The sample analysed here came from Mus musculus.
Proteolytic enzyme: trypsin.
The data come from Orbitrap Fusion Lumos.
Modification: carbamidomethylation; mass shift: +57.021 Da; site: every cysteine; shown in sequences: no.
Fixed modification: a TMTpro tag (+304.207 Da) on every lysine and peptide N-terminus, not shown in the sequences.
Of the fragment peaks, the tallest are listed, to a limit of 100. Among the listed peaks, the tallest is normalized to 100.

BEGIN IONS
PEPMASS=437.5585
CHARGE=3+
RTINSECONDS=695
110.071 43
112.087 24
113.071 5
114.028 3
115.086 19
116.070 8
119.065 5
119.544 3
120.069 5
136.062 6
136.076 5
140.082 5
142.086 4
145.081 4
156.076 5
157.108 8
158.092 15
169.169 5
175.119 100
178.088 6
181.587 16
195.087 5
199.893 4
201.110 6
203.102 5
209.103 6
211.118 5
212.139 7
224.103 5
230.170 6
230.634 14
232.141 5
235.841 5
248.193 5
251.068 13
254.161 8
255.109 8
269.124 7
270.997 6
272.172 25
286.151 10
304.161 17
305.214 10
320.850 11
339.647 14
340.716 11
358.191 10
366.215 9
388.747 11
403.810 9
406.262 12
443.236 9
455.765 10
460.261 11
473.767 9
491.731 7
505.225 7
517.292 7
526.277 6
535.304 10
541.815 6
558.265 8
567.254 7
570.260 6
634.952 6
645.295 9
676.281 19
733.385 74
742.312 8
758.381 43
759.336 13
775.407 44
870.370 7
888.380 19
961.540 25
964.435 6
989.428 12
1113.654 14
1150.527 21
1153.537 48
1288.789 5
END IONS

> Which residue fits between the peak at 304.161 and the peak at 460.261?
They sit 156.100 apart, and that matches arginine (R) (residue mass 156.101).

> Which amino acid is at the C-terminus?
Arginine, written R.

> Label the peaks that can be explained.
y1 +R	175.119
y2 +E	304.161
y3 +R	460.261
y3(2+)	230.634
b1 +T	406.262
b2 +E	535.304
y1-H2O	157.108
y1-NH3	158.092
y2-H2O	286.151
y3-NH3	443.236
y4-NH3	558.265
y5-NH3	645.295
y6-NH3	759.336
y7-NH3	888.380
b2-H2O	517.292
imm(R-NH3)	112.087
whole tag	305.214

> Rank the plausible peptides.
TENSDRER
Probability correct: 0.95